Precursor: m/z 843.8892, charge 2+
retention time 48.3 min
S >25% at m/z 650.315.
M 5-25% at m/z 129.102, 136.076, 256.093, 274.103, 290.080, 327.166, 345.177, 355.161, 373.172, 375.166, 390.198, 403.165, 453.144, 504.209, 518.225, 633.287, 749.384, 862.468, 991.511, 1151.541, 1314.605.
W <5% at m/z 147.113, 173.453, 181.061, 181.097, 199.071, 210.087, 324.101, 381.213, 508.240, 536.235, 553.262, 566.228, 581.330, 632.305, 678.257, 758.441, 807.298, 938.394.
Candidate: ESGVYC(cam)EIVPYNEK
Estimated probability: 0.99
Modified residues: carbamidomethylation on C6; Molecular formula: C74H111N17O26S; Monoisotopic mass: 1685.7607 Da; Mass error: +1.9 ppm; Share of listed intensity explained: 89%; Precursor neutral mass: 1685.764 Da
Fragment matches: 147.113 is y1; 390.198 is y3; 553.262 is y4; 650.315 is y5; 749.384 is y6; 862.468 is y7; 991.511 is y8; 1151.541 is y9; 1314.605 is y10; 274.103 is b3; 373.172 is b4; 536.235 is b5; 938.394 is b8; 129.102 is y1-18; 632.305 is y5-18; 633.287 is y5-17; 199.071 is b2-18; 256.093 is b3-18; 355.161 is b4-18; 518.225 is b5-18; 678.257 is b6-18; 807.298 is b7-18; 345.177 is a4; 508.240 is a5; 290.080 is int C(cam)E; 324.101 is int YC(cam); 375.166 is int PYN; 403.165 is int C(cam)EI; 453.144 is int YC(cam)E; 504.209 is int PYNE; 566.228 is int YC(cam)EI; 136.076 is imm. Y

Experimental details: The study covers Sulfurospirillum multivorans and Sulfurospirillum cavolei NBRC 109482. Experimental condition: material: cells; extract: crude extract, short SDS gel cleanup. Proteolytic enzyme: trypsin. Precursors were fragmented using HCD; instrument: Orbitrap Fusion.